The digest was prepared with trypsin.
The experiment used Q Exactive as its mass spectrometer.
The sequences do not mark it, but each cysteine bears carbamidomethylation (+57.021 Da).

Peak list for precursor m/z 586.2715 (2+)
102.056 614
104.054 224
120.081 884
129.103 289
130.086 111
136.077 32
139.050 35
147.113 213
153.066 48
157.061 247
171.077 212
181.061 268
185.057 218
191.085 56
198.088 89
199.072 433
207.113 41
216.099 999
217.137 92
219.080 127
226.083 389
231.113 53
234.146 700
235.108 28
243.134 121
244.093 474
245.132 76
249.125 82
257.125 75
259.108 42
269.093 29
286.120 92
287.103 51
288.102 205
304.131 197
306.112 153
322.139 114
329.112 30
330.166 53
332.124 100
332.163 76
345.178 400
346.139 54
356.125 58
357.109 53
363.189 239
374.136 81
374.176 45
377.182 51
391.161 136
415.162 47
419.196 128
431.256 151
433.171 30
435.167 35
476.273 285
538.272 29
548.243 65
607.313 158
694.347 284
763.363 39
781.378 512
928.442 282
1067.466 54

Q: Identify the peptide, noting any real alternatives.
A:
1) NEFSSMLESK	0.99

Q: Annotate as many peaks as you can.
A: 216.10 -> a2, 120.08 -> imm. F, 234.15 -> y2, 102.06 -> imm. E, 781.38 -> y7, 244.09 -> b2, 345.18 -> y3-H2O, 226.08 -> b2-H2O, 129.10 -> y1-H2O, 476.27 -> y4, 694.35 -> y6, 928.44 -> y8, 363.19 -> y3, 104.05 -> imm. M, 147.11 -> y1, 288.10 -> int. SSM-H2O, 304.13 -> int. FSS-H2O, 607.31 -> y5, 306.11 -> int. SSM, 391.16 -> b3, 419.20 -> int. SSML, 219.08 -> int. SM, 243.13 -> int. LE, 322.14 -> int. FSS, 130.09 -> y1-NH3, 217.14 -> int. ML-CO, 374.14 -> b3-NH3, 332.16 -> int. SML, 245.13 -> int. ML, 191.09 -> int. SM-CO, 330.17 -> int. LES, 374.18 -> int. MLE, 207.11 -> int. FS-CO, 763.36 -> y7-H2O, 235.11 -> int. FS

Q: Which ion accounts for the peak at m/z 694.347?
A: At m/z 694.347 the ion is y6, which denotes the last 6 residues (SMLESK), charge 1+.

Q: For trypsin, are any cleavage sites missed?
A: Missed cleavages: none.

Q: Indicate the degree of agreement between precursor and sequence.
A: Error +4.9 ppm vs. calculated m/z 586.2686.

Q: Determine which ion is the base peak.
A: For m/z 216.099, the assignment is a2: the first 2 residues (NE), charge 1+, minus CO.